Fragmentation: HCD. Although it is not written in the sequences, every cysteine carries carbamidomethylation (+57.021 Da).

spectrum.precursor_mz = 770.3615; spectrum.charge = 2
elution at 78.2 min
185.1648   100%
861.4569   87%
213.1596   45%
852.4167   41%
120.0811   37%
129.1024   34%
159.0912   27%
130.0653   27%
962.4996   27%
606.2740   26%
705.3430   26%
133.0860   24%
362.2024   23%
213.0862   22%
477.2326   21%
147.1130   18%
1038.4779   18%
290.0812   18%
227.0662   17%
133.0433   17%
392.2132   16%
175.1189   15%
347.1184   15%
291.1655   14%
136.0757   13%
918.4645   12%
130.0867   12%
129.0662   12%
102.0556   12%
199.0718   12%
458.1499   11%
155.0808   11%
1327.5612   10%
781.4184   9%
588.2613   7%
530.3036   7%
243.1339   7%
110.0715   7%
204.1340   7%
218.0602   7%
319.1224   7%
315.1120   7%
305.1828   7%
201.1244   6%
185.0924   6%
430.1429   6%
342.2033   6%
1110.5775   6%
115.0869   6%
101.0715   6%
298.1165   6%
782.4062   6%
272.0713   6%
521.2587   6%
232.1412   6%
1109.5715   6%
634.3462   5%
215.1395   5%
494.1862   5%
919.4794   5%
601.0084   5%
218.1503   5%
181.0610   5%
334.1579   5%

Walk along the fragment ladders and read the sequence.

The precursor at m/z 770.3615, charge 2+, has a neutral mass of 1538.708 Da.

The y-ion series, read from the C-terminus, with a start of 19.018 (water plus a proton):
y1 147.1130: +128.0952 = K
y2 204.1340: +57.0210 = G
y3 291.1655: +87.0315 = S
y4 362.2024: +71.0369 = A
y5 477.2326: +115.0302 = D
y6 606.2740: +129.0414 = E
y7 705.3430: +99.0690 = V
y8 852.4167: +147.0737 = F
y9 1038.4779: +186.0612 = W
y11 1327.5612: +289.0833 = possibly C(+57.02) + E
MH+ minus the last y ion: 212.15 = possibly L/I + V

Here is the b series, read from the N-terminus and starting from a proton (1.007):
b2 213.1596: +212.1523 = possibly L/I + V
b3 342.2033: +129.0437 = E

b 342.2033 plus y 1038.4779 differs from the neutral mass plus two protons by 160.04 = C(+57.02)

Reading, N- to C-terminus: [212.1523]ECWFVEDASGK (unresolved stretches are given as masses).

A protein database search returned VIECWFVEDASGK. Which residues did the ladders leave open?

- VI: calculated 212.152, observed 212.1523
The peptide's calculated mass is 1538.708 Da.

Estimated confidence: 0.99
Matched peaks: 102.0556 = imm. E, 120.0811 = imm. F, 129.1024 = y1-H2O, 130.0867 = y1-NH3, 133.0433 = imm. C(cam), 147.1130 = y1, 159.0912 = imm. W, 185.1648 = a2, 204.1340 = y2, 213.1596 = b2, 215.1395 = internal IE-CO, 243.1339 = internal IE, 272.0713 = internal EC-H2O, 290.0812 = internal EC, 291.1655 = y3, 319.1224 = internal CW-CO, 334.1579 = internal WF, 342.2033 = b3, 347.1184 = internal CW, 362.2024 = y4, 477.2326 = y5, 494.1862 = internal CWF, 588.2613 = y6-H2O, 606.2740 = y6, 705.3430 = y7, 852.4167 = y8, 1038.4779 = y9, 1327.5612 = y11